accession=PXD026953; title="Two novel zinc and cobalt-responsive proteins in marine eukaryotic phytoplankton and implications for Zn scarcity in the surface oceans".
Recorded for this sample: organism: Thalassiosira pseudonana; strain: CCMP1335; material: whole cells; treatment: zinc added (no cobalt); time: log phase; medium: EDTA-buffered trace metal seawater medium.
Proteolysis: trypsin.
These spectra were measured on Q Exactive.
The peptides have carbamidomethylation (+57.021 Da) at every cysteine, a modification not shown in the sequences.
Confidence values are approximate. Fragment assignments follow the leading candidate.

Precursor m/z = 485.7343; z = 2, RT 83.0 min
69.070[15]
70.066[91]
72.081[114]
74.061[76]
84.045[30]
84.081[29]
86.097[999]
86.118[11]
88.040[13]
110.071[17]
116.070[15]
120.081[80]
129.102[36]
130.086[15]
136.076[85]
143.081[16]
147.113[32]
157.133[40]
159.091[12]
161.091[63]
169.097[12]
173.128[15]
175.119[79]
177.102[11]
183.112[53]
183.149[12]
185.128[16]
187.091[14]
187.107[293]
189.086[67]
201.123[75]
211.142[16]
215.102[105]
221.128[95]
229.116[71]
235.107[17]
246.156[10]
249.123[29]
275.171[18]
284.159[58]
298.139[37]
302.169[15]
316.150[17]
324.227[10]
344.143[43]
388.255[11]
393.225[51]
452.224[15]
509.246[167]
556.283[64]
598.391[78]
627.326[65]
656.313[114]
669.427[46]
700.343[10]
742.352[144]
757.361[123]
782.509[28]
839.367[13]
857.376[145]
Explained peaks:
* 86.10 = immonium L/I
* 88.04 = immonium D
* 120.08 = immonium F
* 136.08 = immonium Y
* 175.12 = y1
* 201.12 = a2
* 229.12 = b2
* 235.11 = int(AY)
* 246.16 = y2
* 316.15 = a3
* 344.14 = b3
* 393.23 = y3
* 556.28 = y4
* 627.33 = y5
* 742.35 = y6
* 839.37 = y7-H2O
* 857.38 = y7
Interpretation: IDDAYFAR
Conf.: 99%
PTMs: none | Theoretical neutral mass: 969.4556 Da | Cleavages seen: 7 of 7 | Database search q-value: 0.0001 | Order not shown by the fragments: none
Probably mixed in: TSLAPIIQK [z=2] - y1 147.11, b2 189.09, y2 275.17, b3 302.17, y3 388.26, y5 598.39, y6 669.43, y7 782.51